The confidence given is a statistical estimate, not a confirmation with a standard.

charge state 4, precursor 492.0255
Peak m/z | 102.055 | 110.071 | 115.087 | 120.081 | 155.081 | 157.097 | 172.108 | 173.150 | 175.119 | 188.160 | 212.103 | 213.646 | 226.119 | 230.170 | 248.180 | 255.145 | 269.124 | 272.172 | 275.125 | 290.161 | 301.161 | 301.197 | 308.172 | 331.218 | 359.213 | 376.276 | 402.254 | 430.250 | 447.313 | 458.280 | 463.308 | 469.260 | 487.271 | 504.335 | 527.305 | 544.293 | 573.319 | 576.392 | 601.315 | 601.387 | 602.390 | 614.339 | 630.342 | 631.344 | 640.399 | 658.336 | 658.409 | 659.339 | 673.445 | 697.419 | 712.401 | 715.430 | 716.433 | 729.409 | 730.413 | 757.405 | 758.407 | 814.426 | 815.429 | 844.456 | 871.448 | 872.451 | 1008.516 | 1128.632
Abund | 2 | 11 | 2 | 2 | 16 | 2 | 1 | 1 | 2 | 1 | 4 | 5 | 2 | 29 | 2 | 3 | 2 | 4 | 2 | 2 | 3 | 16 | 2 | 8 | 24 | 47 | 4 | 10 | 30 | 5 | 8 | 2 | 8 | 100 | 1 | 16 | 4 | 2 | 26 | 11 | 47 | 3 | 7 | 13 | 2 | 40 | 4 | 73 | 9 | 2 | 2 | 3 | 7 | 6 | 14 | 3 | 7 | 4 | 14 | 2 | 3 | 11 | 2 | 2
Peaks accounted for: 376.276 is y(1), 463.308 is y(2), 576.392 is y(3), 673.445 is y(4), 359.213 is b(1), 458.280 is b(2), 527.305 is b(3)-H2O, 614.339 is b(4)-H2O, 331.218 is a(1), 102.055 is E immonium, 110.071 is H immonium, 230.170 is whole tag
Possible identities:
#1 [+229.1629]-EVSSSEGIHHPISK[+229.1629] [0.90]
PTMs: a TMT 6/10/11-plex tag on the N-terminus and a TMT 6/10/11-plex tag on K14
Molecular formula: C80[13C]8H143N21[15N]2O27
Calculated mass: 1964.0733 Da
Share of listed intensity explained: 21%
Cleavages seen: 6 of 13
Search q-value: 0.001
Protein: Grainyhead-like protein 1 homolog (GRHL1, Q9NZI5)
Protein positions: 286-299
Order not fixed by the main ion series: S3-H10

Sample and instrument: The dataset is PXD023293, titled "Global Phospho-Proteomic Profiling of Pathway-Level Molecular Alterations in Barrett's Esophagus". Biological source: Homo sapiens. Conditions of this sample: material: esophageal biopsy; multiplexed: Barrett's esophagus, paired adjacent normal and non-Barrett's control biopsies. Cleavage enzyme: trypsin. Spectra from Q Exactive HF-X. The software merged each recognised isotope cluster into one peak at charge 1.